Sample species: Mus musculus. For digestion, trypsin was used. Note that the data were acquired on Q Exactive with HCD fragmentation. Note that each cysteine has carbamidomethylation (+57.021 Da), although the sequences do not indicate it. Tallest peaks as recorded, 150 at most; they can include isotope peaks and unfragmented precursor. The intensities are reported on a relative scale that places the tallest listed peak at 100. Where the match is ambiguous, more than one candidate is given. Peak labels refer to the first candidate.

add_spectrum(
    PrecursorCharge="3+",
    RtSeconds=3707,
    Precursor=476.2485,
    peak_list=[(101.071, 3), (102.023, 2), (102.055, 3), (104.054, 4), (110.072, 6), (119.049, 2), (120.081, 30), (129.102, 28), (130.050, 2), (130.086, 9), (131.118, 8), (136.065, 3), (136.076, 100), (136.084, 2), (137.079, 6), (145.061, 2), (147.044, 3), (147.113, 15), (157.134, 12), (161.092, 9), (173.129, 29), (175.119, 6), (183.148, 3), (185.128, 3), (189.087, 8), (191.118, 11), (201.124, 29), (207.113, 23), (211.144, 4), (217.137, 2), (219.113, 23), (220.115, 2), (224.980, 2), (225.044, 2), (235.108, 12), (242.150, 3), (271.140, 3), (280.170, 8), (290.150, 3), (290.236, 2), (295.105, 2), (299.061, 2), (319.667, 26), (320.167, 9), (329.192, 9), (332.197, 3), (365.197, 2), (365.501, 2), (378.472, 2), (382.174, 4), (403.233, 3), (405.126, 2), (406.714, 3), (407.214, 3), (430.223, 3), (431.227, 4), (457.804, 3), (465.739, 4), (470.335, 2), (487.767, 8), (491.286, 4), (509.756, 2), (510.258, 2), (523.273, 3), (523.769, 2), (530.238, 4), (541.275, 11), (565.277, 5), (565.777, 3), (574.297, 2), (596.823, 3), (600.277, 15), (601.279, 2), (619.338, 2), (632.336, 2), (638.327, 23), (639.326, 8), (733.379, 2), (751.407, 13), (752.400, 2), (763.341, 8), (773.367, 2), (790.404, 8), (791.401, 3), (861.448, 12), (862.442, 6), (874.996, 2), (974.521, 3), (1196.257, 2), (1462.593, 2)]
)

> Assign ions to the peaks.
101.071 imm. Q; 120.081 imm. F; 129.102 y1-H2O; 130.086 y1-NH3; 136.076 imm. Y; 137.079 imm. Y iso1; 147.113 y1; 207.113 a2; 235.108 b2; 242.150 LAG internal; 290.150 AFA internal; 332.197 FAL internal; 382.174 b3; 403.233 AFAL internal; 431.227 y8^2+; 487.767 y9^2+; 491.286 y4; 596.823 y11^2+; 619.338 y5; 632.336 y12^2+; 733.379 y6; 773.367 y7-NH3; 790.404 y7; 791.401 y7 iso1; 861.448 y8; 974.521 y9

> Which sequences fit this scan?
YAFALAGNQDTKK
Match confidence: 0.99